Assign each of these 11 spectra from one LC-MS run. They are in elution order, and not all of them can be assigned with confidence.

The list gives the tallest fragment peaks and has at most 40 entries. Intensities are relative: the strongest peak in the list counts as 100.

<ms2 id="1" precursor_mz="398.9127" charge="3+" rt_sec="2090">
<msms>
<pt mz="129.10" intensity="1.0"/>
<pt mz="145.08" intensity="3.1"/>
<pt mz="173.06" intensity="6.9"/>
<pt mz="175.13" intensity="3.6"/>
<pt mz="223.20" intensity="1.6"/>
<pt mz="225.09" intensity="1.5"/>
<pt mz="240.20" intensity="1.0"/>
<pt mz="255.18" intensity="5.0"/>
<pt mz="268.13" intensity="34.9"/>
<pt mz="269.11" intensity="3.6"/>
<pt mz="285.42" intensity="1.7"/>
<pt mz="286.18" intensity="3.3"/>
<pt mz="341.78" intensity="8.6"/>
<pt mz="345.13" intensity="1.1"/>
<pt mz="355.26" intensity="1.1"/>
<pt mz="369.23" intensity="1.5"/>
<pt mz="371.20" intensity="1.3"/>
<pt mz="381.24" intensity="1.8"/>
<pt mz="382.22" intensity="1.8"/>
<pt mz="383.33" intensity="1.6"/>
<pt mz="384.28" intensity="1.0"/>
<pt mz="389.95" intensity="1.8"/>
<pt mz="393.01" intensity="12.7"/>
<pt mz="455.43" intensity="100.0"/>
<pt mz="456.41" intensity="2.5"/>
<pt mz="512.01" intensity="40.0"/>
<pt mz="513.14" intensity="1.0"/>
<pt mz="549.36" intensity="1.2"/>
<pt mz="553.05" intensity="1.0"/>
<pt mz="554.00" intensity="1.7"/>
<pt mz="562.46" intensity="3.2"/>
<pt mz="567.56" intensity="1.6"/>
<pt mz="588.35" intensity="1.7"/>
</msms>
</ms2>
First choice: ATLPELPAVKR
Probability: 99%
Next best: -
Precursor error: +2.6 ppm | Share of listed intensity explained: 83% | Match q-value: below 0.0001 | Source protein: Aspartyl/glutamyl-tRNA(Asn/Gln) amidotransferase subunit B (gatB, U1F287) | Residues: 319-329 | Organism: Cutibacterium granulosum | Stretches of unproven order: P4-K10
Marked peaks:
* 145.08 = a2
* 173.06 = b2
* 175.13 = y1
* 268.13 = b3-H2O
* 341.78 = y9+++
* 393.01 = precursor-H2O+++
* 455.43 = y8++
* 512.01 = y9++
* 562.46 = y10++

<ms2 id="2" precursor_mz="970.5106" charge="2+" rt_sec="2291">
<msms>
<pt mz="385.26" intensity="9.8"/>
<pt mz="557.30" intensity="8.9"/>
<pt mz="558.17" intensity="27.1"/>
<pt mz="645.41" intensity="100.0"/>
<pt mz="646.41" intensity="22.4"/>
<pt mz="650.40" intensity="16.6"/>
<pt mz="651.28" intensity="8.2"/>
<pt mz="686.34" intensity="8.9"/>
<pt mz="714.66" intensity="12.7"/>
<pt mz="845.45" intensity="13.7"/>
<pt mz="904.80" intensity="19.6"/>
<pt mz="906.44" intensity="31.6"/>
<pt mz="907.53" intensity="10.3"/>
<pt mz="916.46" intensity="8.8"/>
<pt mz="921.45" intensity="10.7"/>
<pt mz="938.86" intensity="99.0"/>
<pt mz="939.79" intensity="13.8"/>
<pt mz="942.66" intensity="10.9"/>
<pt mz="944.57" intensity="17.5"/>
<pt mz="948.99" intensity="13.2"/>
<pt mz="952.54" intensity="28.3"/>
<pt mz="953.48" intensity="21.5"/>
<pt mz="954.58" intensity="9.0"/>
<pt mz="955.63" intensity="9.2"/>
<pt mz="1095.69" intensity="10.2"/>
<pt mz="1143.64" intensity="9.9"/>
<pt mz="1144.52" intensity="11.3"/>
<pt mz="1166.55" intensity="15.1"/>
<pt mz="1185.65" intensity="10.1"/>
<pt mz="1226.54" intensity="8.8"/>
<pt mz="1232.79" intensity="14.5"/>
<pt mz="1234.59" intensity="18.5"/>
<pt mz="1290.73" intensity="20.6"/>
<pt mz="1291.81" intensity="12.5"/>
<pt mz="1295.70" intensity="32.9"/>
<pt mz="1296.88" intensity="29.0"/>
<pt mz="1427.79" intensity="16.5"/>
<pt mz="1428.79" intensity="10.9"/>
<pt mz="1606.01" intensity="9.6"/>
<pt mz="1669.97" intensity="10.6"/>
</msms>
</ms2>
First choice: VQTAIHM[Oxidation]AQVAEPYIPR
Probability: 99%
Next best: -
Precursor error: +4.2 ppm | Share of listed intensity explained: 46% | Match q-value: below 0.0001 | Source protein: Uridylate kinase (pyrH, U1FFM1) | Residues: 99-115 | Organism: Cutibacterium granulosum | Stretches of unproven order: V1-I5, A8-Q9, P13-Y14, I15-R17
Marked peaks:
* 385.26 = y3
* 645.41 = y5
* 646.41 = y5 M+1
* 650.40 = b6
* 651.28 = b6 M+1
* 714.66 = y12++
* 845.45 = y7
* 944.57 = y8
* 1095.69 = b10
* 1143.64 = y10
* 1166.55 = b11
* 1290.73 = y11
* 1291.81 = y11 M+1
* 1295.70 = b12
* 1296.88 = b12 M+1
* 1427.79 = y12
* 1428.79 = y12 M+1

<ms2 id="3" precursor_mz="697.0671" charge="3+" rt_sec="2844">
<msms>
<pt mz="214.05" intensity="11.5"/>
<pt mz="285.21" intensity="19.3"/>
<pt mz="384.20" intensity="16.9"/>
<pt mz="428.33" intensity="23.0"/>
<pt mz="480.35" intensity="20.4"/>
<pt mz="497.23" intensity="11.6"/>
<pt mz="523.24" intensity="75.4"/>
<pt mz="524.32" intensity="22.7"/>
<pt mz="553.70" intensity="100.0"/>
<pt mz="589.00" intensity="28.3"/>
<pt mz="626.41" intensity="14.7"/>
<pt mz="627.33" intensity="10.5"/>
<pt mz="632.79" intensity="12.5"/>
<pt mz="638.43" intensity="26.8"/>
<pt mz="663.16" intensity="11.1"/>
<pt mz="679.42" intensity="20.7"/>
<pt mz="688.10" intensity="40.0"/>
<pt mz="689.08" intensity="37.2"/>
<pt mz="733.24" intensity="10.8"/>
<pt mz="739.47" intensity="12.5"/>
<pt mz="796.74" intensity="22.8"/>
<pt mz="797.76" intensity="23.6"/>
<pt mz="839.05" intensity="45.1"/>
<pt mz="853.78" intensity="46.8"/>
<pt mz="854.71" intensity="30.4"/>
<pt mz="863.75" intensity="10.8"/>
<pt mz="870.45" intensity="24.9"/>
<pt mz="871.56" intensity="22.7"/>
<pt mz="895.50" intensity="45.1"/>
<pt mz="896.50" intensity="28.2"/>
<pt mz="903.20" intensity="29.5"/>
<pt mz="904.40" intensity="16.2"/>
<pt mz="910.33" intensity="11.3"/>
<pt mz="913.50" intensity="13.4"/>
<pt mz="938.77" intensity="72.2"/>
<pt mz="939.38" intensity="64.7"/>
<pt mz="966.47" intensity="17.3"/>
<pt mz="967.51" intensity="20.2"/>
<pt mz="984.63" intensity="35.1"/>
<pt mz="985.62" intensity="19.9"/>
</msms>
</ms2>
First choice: NVAVLESTVAPGRPVPEVVR
Probability: 90%
Next best: -
Precursor error: +4.9 ppm | Share of listed intensity explained: 47% | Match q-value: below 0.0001 | Source protein: ABC3 transporter permease C-terminal domain-containing protein (L860_06655, A0A9X5LTE0) | Residues: 570-589 | Organism: Cutibacterium granulosum | Stretches of unproven order: N1-V2, S7-T8, P11-R20
Marked peaks:
* 214.05 = b2
* 285.21 = b3
* 384.20 = b4
* 480.35 = b5-NH3
* 497.23 = b5
* 553.70 = y10++
* 589.00 = y11++
* 626.41 = b6
* 638.43 = y12++
* 853.78 = y16++
* 895.50 = b9-H2O
* 903.20 = y17++
* 913.50 = b9
* 938.77 = y18++
* 966.47 = b10-H2O
* 984.63 = b10
* 985.62 = b10 M+1

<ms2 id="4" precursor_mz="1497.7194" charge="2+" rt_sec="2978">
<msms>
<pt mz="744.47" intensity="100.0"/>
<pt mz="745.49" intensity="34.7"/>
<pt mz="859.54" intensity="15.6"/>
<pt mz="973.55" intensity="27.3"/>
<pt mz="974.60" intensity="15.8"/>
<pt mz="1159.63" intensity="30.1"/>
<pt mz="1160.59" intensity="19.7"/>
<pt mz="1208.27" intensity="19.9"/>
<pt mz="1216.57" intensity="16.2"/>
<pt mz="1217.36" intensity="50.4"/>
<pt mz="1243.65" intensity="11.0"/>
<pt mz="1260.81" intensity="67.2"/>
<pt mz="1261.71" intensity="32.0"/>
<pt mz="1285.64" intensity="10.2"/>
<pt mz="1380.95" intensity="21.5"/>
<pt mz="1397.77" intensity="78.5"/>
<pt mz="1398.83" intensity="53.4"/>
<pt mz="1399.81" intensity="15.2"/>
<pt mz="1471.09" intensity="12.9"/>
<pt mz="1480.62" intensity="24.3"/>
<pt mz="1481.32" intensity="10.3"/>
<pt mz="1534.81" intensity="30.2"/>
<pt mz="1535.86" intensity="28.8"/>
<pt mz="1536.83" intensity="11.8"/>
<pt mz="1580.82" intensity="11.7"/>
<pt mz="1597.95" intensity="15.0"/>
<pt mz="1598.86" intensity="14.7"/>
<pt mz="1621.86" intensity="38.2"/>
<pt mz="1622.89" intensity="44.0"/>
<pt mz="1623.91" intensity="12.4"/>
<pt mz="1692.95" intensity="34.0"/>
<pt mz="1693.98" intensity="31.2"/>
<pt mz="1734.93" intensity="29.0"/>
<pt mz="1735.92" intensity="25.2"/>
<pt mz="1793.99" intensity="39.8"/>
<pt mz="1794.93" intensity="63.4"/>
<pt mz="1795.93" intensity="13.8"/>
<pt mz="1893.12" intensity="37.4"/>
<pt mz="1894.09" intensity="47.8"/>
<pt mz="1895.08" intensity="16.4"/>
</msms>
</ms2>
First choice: FSEQAPGNASIVTASHHTWNDAQWIAR
Probability: 99%
Next best: -
Precursor error: +2.5 ppm | Share of listed intensity explained: 79% | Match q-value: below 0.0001 | Stretches of unproven order: F1-S2, E3-I11, A22-R27
Marked peaks:
* 744.47 = y6
* 745.49 = y6 M+1
* 859.54 = y7
* 973.55 = y8
* 974.60 = y8 M+1
* 1159.63 = y9
* 1160.59 = y9 M+1
* 1216.57 = y22++ or b23-H2O++
* 1243.65 = y10-NH3
* 1260.81 = y10
* 1261.71 = y10 M+1
* 1285.64 = b13-NH3
* 1380.95 = y25++
* 1397.77 = y11
* 1398.83 = y11 M+1
* 1534.81 = y12
* 1535.86 = y12 M+1
* 1580.82 = b16-NH3
* 1597.95 = b16
* 1598.86 = b16 M+1
* 1621.86 = y13
* 1622.89 = y13 M+1
* 1692.95 = y14
* 1693.98 = y14 M+1
* 1734.93 = b17
* 1735.92 = b17 M+1
* 1793.99 = y15
* 1893.12 = y16
* 1894.09 = y16 M+1

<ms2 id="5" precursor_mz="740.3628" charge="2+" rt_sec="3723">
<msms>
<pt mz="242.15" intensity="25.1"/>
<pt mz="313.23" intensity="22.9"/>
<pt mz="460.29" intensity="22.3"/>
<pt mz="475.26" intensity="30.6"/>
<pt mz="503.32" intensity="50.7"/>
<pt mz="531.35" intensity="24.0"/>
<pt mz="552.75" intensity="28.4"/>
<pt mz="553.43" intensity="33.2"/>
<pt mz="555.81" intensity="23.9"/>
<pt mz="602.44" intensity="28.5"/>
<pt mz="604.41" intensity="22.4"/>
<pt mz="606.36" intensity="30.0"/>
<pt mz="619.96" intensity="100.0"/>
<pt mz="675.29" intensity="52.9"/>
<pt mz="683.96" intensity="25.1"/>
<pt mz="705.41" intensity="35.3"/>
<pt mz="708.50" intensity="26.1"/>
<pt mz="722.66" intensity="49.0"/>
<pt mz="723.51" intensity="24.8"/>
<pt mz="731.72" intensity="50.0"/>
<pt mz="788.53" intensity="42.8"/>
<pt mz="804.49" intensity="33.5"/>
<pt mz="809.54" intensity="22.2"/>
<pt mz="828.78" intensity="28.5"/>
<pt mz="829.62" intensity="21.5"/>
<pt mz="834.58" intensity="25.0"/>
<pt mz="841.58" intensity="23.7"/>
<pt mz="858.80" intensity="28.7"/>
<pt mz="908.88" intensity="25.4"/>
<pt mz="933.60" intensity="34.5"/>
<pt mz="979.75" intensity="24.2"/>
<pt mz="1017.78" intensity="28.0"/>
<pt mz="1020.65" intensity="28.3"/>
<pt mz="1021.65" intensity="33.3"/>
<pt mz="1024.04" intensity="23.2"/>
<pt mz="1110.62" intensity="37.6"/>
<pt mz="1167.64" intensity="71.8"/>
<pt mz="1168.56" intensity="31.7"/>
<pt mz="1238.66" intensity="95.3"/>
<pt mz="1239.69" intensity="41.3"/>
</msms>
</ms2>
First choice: SFEVGGVVVMGDQR
Probability: 90%
Next best: -
Precursor error: -5.2 ppm | Share of listed intensity explained: 15% | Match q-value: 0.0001 | Source protein: Riboflavin biosynthesis protein (L860_02945, A0A9X5LVI3) | Residues: 204-217 | Organism: Cutibacterium granulosum | Stretches of unproven order: S1-V4, G5-V7, G11-R14
Marked peaks:
* 475.26 = y4
* 606.36 = y5
* 705.41 = y6
* 731.72 = precursor-H2O++
* 804.49 = y7
* 1017.78 = y10

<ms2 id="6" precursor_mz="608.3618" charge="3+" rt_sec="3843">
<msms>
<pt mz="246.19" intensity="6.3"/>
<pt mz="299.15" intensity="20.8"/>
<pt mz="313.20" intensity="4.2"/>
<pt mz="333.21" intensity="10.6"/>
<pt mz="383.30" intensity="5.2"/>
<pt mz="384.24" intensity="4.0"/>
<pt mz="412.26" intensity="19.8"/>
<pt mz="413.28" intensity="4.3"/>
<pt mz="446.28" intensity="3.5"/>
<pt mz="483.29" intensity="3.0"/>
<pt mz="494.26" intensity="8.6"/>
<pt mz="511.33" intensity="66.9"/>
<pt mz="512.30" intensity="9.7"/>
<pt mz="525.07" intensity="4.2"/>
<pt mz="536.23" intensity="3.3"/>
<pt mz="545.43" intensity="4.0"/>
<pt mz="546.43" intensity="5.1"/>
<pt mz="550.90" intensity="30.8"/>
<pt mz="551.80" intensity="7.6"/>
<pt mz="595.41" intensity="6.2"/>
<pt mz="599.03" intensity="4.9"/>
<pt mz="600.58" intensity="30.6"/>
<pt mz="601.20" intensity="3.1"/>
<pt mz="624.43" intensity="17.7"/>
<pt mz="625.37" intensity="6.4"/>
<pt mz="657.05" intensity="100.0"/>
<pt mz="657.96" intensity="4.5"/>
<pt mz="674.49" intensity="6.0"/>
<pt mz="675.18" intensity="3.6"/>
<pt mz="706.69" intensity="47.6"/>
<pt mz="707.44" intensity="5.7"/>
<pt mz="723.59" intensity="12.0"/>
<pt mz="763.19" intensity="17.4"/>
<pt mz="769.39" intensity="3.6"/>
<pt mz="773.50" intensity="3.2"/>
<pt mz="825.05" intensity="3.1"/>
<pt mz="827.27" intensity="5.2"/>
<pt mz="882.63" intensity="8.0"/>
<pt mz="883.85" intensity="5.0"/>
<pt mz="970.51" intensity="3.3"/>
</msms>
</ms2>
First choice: VAQLVIVPFVHAQFVR
Probability: 90%
Next best: -
Precursor error: +1.0 ppm | Share of listed intensity explained: 77% | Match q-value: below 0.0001 | Source protein: Deoxyuridine 5'-triphosphate nucleotidohydrolase (dut, U1GJK8) | Residues: 108-123 | Organism: Cutibacterium granulosum | Stretches of unproven order: V1-Q3, P8-V15
Marked peaks:
* 299.15 = b3
* 412.26 = b4
* 413.28 = b4 M+1
* 483.29 = a5
* 494.26 = b5-NH3
* 511.33 = b5
* 512.30 = b5 M+1
* 550.90 = y9++
* 600.58 = y10++
* 624.43 = b6
* 625.37 = b6 M+1
* 657.05 = y11++
* 706.69 = y12++
* 723.59 = b7
* 763.19 = y13++
* 825.05 = b15++

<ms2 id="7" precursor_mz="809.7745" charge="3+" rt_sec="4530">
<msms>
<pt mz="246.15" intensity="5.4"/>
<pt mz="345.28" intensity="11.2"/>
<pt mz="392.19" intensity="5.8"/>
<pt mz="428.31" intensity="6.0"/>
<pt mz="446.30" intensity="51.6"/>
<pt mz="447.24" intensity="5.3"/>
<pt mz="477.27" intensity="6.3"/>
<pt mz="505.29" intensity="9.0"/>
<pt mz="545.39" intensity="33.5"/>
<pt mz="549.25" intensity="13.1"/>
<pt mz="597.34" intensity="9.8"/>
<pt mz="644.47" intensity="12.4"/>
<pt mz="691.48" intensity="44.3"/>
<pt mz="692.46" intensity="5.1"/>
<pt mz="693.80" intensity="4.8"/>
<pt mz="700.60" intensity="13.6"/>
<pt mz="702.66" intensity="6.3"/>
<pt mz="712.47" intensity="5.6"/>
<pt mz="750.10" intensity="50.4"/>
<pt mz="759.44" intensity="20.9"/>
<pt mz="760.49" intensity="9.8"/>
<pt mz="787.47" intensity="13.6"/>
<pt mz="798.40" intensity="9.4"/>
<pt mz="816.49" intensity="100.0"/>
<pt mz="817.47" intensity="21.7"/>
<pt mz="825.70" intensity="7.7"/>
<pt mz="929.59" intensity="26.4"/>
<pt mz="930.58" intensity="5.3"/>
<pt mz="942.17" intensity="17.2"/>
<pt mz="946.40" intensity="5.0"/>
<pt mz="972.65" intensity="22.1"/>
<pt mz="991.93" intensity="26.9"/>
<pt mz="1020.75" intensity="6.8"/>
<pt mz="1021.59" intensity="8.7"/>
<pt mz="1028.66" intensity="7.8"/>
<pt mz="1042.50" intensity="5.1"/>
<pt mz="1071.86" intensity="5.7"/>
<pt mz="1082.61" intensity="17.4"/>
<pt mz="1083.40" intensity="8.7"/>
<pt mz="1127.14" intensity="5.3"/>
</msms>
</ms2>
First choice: LMFLGPGAGGAPTASAVLGDVVTVAR
Probability: 99%
Next best: -
Precursor error: +1.0 ppm | Share of listed intensity explained: 86% | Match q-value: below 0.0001 | Stretches of unproven order: L1-F3, G5-A8, G9-A11, P12-A16
Marked peaks:
* 246.15 = y2
* 345.28 = y3
* 392.19 = b3
* 428.31 = y4-H2O
* 446.30 = y4
* 447.24 = y4 M+1
* 477.27 = a4
* 505.29 = b4
* 545.39 = y5
* 644.47 = y6
* 691.48 = b16-H2O++
* 700.60 = b16++
* 750.10 = b17++
* 759.44 = y7
* 760.49 = y7 M+1
* 787.47 = b8
* 798.40 = y8-H2O
* 816.49 = y8
* 817.47 = y8 M+1
* 929.59 = y9
* 930.58 = y9 M+1
* 942.17 = b21++
* 972.65 = b11
* 991.93 = b22++
* 1028.66 = y10
* 1082.61 = b24-H2O++ or y11-NH3
* 1127.14 = b25++

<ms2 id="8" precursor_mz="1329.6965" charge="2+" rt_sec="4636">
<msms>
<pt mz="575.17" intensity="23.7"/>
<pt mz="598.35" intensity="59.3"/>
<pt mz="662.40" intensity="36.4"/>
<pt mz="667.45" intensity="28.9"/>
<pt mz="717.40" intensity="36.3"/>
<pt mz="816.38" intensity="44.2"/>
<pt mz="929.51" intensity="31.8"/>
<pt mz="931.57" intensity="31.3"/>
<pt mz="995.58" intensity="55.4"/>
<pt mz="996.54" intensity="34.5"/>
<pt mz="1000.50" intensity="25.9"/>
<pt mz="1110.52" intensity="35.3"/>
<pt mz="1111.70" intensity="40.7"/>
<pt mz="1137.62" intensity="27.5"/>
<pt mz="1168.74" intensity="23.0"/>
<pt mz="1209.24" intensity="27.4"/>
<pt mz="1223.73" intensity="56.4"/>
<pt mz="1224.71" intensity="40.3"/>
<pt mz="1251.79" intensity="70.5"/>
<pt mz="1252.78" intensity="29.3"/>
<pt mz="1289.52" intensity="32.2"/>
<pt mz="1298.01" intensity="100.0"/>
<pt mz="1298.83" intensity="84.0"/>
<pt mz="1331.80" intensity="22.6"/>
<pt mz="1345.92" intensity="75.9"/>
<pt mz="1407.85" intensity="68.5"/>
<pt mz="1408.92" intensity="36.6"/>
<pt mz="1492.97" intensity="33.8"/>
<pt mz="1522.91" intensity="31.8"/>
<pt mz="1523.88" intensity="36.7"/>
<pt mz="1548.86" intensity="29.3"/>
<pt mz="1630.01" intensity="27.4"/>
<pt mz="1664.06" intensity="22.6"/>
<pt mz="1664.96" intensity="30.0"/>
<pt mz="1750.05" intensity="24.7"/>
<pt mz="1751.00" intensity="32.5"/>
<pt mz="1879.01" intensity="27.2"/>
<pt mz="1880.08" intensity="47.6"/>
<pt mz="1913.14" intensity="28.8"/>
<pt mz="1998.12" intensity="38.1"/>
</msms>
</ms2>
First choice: LEKPQAIENLDAIIDAFDAVM[Oxidation]VAR
Probability: 90%
Next best: -
Precursor error: +1.9 ppm | Share of listed intensity explained: 44% | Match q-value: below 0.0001 | Stretches of unproven order: L1-A6, N9-L10, A12-I13, A16-D18, A19-R24
Marked peaks:
* 662.40 = y6
* 667.45 = b6
* 995.58 = y9
* 996.54 = y9 M+1
* 1110.52 = y10
* 1223.73 = y11
* 1224.71 = y11 M+1
* 1251.79 = b11
* 1252.78 = b11 M+1
* 1407.85 = y13
* 1408.92 = y13 M+1
* 1522.91 = y14
* 1523.88 = y14 M+1
* 1548.86 = b14
* 1664.06 = b15
* 1750.05 = y16
* 1751.00 = y16 M+1
* 1879.01 = y17

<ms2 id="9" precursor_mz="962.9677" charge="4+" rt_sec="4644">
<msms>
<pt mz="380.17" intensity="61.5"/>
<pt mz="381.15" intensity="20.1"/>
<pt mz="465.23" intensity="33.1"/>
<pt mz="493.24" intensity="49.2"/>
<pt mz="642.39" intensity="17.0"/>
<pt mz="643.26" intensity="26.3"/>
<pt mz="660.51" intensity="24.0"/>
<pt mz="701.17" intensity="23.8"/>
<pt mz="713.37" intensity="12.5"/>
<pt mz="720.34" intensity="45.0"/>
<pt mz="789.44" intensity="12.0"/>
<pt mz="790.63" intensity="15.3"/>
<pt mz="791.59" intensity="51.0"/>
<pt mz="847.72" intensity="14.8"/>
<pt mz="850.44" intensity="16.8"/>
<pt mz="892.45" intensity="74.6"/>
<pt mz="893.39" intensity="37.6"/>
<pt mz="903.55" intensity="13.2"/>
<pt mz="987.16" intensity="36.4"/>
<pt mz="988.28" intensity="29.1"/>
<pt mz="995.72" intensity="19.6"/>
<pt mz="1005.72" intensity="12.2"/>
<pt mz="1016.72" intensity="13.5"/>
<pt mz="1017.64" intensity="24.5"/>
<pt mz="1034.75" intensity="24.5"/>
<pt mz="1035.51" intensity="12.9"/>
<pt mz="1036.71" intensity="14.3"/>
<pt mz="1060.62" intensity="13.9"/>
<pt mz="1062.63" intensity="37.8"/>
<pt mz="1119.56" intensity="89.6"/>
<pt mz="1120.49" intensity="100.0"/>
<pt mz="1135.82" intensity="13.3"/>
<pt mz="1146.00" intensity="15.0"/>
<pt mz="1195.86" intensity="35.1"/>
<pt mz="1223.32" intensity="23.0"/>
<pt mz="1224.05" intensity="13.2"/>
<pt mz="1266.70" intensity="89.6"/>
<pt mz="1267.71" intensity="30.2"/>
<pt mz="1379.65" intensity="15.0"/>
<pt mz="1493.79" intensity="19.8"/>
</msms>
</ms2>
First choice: TYDLPEFLVDVLGVTDVGAYFPHSVTYHPSC[Carbamidomethyl]HGR
Probability: 60%
Next best: -
Marked peaks:
* 380.17 = b3
* 381.15 = b3 M+1
* 493.24 = b4
* 701.17 = b6-H2O
* 713.37 = y6
* 850.44 = y7
* 987.16 = y17++
* 1036.71 = y18++
* 1060.62 = b9-H2O
* 1119.56 = y30+++
* 1195.86 = y32+++

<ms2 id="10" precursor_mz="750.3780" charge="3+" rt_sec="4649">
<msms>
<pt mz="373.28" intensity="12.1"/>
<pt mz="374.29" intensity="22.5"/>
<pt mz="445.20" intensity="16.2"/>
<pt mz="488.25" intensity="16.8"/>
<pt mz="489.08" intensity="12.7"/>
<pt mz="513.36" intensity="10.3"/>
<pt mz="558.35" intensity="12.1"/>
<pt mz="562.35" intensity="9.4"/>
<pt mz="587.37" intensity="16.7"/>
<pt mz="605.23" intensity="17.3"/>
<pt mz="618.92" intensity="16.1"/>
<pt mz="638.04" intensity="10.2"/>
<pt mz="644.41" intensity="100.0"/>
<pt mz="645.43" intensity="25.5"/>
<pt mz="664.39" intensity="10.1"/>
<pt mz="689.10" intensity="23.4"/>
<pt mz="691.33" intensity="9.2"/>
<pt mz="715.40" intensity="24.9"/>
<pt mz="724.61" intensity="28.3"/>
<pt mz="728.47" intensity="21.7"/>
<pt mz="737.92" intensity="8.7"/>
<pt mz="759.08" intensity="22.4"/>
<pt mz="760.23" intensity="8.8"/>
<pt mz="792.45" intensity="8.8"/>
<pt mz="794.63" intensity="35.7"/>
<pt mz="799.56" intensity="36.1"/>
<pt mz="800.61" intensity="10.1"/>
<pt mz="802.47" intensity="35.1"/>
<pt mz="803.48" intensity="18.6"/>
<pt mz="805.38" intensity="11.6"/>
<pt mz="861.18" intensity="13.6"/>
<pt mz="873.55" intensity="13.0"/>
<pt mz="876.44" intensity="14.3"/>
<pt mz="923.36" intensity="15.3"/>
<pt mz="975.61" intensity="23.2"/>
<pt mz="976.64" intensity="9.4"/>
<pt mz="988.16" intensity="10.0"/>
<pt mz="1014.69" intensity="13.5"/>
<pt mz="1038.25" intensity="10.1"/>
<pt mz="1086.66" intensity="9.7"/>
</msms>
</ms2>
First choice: ASGEFLEAAVC[Carbamidomethyl]AGLASAGVDVVR
Probability: 99%
Next best: -
Precursor error: -1.6 ppm | Share of listed intensity explained: 58% | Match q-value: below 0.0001 | Source protein: Phosphoglucosamine mutase (glmM, U1F6J0) | Residues: 55-77 | Organism: Cutibacterium granulosum | Stretches of unproven order: A1-L6, E7-A8, C11-L14
Marked peaks:
* 373.28 = y3
* 488.25 = y4
* 587.37 = y5
* 605.23 = b6
* 638.04 = y13++
* 644.41 = y6
* 645.43 = y6 M+1
* 689.10 = b14++
* 715.40 = y7
* 724.61 = b15++
* 794.63 = b17-H2O++
* 802.47 = y8
* 805.38 = b8
* 873.55 = y9
* 876.44 = b9
* 975.61 = b10
* 976.64 = b10 M+1
* 1038.25 = b22++

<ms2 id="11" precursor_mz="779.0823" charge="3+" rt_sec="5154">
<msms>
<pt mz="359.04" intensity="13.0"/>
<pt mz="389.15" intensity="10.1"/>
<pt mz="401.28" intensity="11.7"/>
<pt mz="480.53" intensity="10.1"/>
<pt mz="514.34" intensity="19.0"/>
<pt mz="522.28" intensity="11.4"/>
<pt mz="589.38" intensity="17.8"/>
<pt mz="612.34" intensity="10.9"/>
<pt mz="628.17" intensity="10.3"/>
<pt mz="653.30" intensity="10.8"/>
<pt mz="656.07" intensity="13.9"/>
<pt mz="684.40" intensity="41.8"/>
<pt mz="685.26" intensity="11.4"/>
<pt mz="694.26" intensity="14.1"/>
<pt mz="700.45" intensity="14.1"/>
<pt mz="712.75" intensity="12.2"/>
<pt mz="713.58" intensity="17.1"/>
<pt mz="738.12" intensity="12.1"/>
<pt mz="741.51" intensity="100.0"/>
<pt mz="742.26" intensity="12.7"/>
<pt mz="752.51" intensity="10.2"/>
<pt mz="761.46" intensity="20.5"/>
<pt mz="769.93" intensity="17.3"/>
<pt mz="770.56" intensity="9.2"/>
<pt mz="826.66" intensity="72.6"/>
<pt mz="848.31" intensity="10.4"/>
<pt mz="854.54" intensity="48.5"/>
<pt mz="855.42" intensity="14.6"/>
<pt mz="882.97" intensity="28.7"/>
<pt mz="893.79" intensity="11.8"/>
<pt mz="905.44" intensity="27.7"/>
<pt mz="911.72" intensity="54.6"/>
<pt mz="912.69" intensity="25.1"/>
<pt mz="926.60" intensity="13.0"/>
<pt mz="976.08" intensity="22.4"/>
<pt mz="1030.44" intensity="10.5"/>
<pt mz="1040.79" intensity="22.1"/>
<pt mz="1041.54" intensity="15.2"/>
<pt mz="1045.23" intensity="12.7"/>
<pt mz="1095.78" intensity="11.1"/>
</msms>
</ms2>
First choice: AAIEEGIVAGGGSALIHASANLADK
Probability: 90%
Next best: -
Precursor error: +3.1 ppm | Share of listed intensity explained: 61% | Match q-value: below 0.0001 | Stretches of unproven order: A1-I3, V8-A9, A14-I16, H17-K25
Marked peaks:
* 514.34 = b5
* 589.38 = y19+++
* 612.34 = y12++
* 656.07 = y13++
* 684.40 = b7 or y14++
* 694.26 = y22+++
* 700.45 = y7-H2O
* 741.51 = y16++
* 826.66 = y18++
* 854.54 = b9
* 855.42 = b9 M+1
* 882.97 = y19++
* 911.72 = y20++
* 926.60 = y9
* 976.08 = y21++
* 1040.79 = y22++

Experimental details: Sample source (organism): Cutibacterium granulosum DSM 20700. Digestion protease: trypsin. Precursors were fragmented using CID; instrument: Orbitrap Fusion Lumos. Fragments were measured at unit resolution, so match them within 0.5 m/z.